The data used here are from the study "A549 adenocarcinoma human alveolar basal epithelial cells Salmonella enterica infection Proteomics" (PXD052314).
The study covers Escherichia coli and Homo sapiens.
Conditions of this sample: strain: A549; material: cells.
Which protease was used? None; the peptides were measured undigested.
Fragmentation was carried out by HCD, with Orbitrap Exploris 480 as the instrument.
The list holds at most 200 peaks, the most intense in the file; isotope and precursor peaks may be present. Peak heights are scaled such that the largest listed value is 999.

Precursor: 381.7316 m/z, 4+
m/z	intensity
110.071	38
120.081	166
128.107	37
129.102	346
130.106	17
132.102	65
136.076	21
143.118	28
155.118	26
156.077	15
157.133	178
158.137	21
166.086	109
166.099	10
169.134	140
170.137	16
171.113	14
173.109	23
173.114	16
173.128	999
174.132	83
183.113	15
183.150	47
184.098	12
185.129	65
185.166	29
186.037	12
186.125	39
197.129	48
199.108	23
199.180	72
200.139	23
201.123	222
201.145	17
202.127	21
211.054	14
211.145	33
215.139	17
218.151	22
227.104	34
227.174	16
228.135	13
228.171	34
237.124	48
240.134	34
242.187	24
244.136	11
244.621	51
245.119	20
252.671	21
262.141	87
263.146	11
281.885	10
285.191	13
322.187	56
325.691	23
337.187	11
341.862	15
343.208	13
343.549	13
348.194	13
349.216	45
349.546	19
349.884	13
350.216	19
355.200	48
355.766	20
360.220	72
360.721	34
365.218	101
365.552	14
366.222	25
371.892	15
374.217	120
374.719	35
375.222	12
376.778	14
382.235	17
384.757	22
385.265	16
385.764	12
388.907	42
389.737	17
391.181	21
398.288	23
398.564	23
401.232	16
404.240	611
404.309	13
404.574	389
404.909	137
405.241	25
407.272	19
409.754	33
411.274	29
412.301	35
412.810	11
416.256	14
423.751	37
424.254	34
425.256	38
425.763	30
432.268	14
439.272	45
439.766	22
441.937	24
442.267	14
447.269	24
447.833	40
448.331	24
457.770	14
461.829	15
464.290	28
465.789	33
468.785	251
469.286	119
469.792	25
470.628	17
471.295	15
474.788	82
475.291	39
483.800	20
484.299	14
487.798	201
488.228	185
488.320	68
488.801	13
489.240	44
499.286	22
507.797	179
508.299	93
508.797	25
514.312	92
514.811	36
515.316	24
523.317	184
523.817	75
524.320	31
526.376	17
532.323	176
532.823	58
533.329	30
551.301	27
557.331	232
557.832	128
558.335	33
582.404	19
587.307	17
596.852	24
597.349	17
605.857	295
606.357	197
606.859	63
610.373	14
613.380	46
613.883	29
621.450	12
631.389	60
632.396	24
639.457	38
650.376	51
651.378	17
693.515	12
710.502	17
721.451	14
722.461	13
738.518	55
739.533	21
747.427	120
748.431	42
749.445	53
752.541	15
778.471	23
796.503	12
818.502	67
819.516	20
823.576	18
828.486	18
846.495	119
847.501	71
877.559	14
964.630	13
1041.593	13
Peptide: SLLPVLRSGHVKAF 99%
Elemental formula: C71H118N20O17; Calculated monoisotopic mass: 1522.8984 Da; From protein: Trifunctional purine biosynthetic protein adenosine-3 (GART, P22102); Organism: Homo sapiens; Measured neutral mass: 1522.897 Da
Fragment annotation: 166.09 = y1 +F | 237.12 = y2 +A | 365.22 = y3 +K | 183.11 = y3 2+ | 464.29 = y4 +V | 507.80 = y9 2+ | 557.33 = y10 2+ +V | 371.89 = y10 3+ | 605.86 = y11 2+ +P | 404.24 = y11 3+ | 441.94 = y12 3+ +L | 201.12 = b2 +SL | 348.19 = y3-NH3 | 499.29 = y9-NH3 2+ | 596.85 = y11-H2O 2+ | 173.13 = a2 | 169.13 = internal-PV-CO | 183.15 = internal-LP-CO | 197.13 = internal-PV | 199.18 = internal-LL-CO | 200.14 = internal-KA | 211.15 = internal-LP | 227.17 = internal-LL | 228.17 = internal-VK | 110.07 = H immonium | 120.08 = F immonium | 170.14 = internal-PV-CO iso1 | 174.13 = a2 iso1 | 202.13 = b2 iso1 | 366.22 = y3 iso1 | 404.57 = y11 3+ iso1 | 404.91 = y11 3+ iso2 | 405.24 = y11 3+ iso3 | 508.30 = y9 2+ iso1 | 508.80 = y9 2+ iso2 | 557.83 = y10 2+ iso1 | 558.34 = y10 2+ iso2 | 597.35 = y11-H2O 2+ iso1 | 606.36 = y11 2+ iso1 | 606.86 = y11 2+ iso2
Probable co-eluting peptide: IAIGKVLKLVPEKD (4+, m/z 381.49): 185.13 = b2 | 262.14 = y2 | 391.18 = y3 | 587.31 = y5 | 823.58 = b8 | 828.49 = y7